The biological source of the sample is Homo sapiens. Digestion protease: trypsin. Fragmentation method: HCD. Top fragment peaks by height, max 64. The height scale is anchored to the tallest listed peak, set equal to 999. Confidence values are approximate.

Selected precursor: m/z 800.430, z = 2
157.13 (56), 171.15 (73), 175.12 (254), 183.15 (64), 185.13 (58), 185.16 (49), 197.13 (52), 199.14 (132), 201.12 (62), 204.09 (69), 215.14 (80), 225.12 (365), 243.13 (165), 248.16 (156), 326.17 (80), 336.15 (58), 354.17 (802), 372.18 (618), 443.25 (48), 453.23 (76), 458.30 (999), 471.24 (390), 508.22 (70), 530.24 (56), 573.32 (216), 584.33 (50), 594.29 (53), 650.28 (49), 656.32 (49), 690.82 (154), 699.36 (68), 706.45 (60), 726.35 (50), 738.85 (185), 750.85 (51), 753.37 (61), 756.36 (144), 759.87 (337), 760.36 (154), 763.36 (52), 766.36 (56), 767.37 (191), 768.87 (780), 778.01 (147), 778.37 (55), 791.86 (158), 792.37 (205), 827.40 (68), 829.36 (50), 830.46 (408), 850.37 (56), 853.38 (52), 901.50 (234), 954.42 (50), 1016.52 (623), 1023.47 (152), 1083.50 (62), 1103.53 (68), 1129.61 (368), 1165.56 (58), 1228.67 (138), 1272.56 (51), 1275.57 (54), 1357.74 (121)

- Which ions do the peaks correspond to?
  y2 +TK (248.16) | y4 +PL (458.30) | y5 +D (573.32) | y8 +GTV (830.46) | y9 +A (901.50) | y10 +D (1016.52) | y11 +L (1129.61) | y12 +V (1228.67) | b2 +[Acetyl]-IS (243.13) | b3 +E (372.18) | b4 +V (471.24) | b5 +L (584.33) | b8 +DAG (827.40) | b2-18 (225.12) | b3-18 (354.17) | b4-18 (453.23) | a2 (215.14) | a4 (443.25) | int. TV (201.12) | int. DPL (326.17)

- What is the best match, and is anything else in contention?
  {"[Acetyl]-ISEVLDAGTVDPLTK": "very strong, 99%"}

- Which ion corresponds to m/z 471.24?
  You are looking at b4 at m/z 471.24, which corresponds to the first 4 residues (ISEV), charge 1+.

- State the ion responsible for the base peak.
  m/z 458.30, ion y4, the last 4 residues (PLTK), charge 1+.

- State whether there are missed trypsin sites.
  There are none.

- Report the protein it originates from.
  Serpin B8 (SERPINB8, P50452), residues 144 to 158.